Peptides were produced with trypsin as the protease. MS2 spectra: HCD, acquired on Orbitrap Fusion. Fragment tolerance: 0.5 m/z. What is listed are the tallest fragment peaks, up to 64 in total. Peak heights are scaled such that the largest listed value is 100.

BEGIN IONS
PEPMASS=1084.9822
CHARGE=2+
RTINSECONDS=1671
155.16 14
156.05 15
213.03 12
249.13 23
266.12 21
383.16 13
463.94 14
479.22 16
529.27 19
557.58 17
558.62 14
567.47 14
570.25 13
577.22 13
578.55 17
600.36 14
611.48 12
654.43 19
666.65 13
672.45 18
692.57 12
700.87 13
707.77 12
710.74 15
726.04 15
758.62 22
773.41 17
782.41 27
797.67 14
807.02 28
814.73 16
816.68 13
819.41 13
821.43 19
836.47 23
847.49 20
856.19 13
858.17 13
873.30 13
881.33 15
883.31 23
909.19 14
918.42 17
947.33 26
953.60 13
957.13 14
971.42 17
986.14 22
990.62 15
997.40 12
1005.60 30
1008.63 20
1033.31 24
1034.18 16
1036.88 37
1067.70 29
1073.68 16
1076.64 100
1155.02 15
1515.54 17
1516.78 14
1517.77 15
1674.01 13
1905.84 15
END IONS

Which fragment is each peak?
156.05 -> y1; 213.03 -> y2; 249.13 -> b2-NH3; 266.12 -> b2; 383.16 -> y4-H2O; 479.22 -> b4-NH3; 529.27 -> y5; 567.47 -> b5; 600.36 -> y6; 654.43 -> b6; 758.62 -> y15^2+ or y8; 990.62 -> b9-H2O; 1008.63 -> b9; 1033.31 -> y11; 1034.18 -> y11 isotope; 1515.54 -> y15; 1674.01 -> y17

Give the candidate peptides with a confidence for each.
HQTEASPEQQAGFSAAQTSGH
ID confidence: almost certain

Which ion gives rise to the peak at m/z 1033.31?
The ion at m/z 1033.31 is y11, corresponding to the last 11 residues (AGFSAAQTSGH), charge 1+.

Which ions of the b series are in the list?
b2, b5, b6 and b9.

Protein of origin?
DUF1244 domain-containing protein (KEC54_15450, A0AAX3W9R0), residues 86 to 106.

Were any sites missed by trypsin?
No, none.